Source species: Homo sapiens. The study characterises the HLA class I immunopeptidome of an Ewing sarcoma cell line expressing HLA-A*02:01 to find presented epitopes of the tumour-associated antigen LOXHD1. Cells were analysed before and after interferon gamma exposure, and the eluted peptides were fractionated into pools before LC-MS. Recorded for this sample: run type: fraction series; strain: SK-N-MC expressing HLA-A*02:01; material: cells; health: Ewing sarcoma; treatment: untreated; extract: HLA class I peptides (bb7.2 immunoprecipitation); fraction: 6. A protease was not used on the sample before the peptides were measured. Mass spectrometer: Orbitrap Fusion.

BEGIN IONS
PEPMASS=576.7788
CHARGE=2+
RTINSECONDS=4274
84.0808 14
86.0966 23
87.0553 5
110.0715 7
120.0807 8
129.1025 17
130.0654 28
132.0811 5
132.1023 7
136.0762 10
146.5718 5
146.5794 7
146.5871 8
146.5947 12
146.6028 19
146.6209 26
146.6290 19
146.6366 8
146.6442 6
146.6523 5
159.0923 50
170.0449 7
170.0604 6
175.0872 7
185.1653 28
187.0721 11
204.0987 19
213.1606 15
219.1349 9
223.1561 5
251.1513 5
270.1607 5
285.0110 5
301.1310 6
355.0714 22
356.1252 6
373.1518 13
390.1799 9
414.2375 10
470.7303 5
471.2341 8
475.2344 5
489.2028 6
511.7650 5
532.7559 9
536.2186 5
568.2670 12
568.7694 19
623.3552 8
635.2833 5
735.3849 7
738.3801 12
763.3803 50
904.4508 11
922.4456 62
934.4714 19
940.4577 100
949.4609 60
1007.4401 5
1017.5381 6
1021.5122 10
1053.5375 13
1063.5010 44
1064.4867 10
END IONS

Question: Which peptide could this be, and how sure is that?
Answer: KVGEYWWNA, probability 98%

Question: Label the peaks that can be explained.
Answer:
- 84.0808: imm. K-NH3
- 87.0553: imm. N
- 136.0762: imm. Y
- 159.0923: imm. W
- 187.0721: y2-NH3
- 204.0987: y2
- 373.1518: y3-NH3
- 390.1799: y3
- 414.2375: b4
- 475.2344: b7++
- 536.2186: GEYW internal
- 568.2670: prec-NH3++
- 735.3849: a6
- 763.3803: b6
- 949.4609: b7
- 1063.5010: b8

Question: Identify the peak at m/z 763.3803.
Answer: Ion: b6. m/z: 763.3803. Corresponds to the first 6 residues (KVGEYW), charge 1+.

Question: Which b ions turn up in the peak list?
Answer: b4, b6, b7 and b8.